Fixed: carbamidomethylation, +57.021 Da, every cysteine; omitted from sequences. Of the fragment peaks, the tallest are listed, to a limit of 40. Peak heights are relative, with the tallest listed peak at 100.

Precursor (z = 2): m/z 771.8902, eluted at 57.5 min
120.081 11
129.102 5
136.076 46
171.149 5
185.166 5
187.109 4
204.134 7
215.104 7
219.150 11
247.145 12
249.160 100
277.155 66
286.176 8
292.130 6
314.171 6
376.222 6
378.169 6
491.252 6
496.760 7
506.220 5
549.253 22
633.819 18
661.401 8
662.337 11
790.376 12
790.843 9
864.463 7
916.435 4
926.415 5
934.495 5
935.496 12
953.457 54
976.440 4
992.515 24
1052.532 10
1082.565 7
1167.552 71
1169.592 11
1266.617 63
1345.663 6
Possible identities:
- YIVN(+0.98)VYQISEEGK [very strong, 99%]
Modifications: deamidation on N4; Mass error: +2.9 ppm; Bond coverage: 7 of 12; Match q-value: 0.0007; Organism: Rattus norvegicus; Precursor neutral mass: 1541.766 Da; Stretches of unproven order: Y1-I2, Y6-Q7, S9-E11, G12-K13
Identified fragments: 129.102 y1-H2O, 136.076 immonium Y, 187.109 y2-NH3, 204.134 y2, 215.104 VN(+0.98) internal, 249.160 a2, 277.155 b2, 292.130 YQ internal, 314.171 VN(+0.98)V internal, 376.222 b3, 378.169 N(+0.98)VY internal, 491.252 b4, 549.253 y5, 633.819 y11^2, 662.337 y6, 953.457 y8, 1052.532 y9, 1167.552 y10, 1266.617 y11

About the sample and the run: The analysed material came from Rattus norvegicus. Sample details: material: decellularized polycaprolactone fiber reinforced biotube. The peptides result from digestion with trypsin. Spectra were acquired by HCD fragmentation; the instrument was Orbitrap Fusion.